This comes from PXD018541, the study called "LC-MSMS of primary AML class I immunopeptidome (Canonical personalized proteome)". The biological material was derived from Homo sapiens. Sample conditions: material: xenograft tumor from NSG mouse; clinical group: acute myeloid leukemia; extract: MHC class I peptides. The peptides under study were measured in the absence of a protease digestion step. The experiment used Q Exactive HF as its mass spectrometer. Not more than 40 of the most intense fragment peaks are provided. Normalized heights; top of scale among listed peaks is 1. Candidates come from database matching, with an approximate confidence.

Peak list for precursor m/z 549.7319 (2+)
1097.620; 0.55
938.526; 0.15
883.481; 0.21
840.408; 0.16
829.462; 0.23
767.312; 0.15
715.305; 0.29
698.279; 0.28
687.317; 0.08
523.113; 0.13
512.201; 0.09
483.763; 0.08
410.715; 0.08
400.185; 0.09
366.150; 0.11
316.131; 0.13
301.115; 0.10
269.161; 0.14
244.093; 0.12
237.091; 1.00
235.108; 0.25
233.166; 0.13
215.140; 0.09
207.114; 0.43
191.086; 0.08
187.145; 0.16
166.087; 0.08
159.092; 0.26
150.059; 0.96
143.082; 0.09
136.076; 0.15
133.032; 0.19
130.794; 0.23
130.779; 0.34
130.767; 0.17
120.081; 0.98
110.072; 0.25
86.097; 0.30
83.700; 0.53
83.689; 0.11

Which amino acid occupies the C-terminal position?
Methionine, written M.

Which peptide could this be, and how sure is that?
WENEGVFSM
Probability correct: 99%

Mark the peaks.
150.059 = y1, 237.091 = y2, 316.131 = b2, 715.305 = b6, 366.150 = y3-H2O, 698.279 = b6-NH3, 207.114 = internal FS-CO, 235.108 = internal FS, 244.093 = internal EN, 301.115 = internal NEG, 400.185 = internal NEGV, 120.081 = F immonium, 159.092 = W immonium

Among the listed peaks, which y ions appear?
y1 and y2.

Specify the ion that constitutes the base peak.
That's y2 at m/z 237.091, in other words the last 2 residues (SM), charge 1+.

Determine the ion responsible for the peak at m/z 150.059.
m/z 150.059: y1, the last residue (M), charge 1+.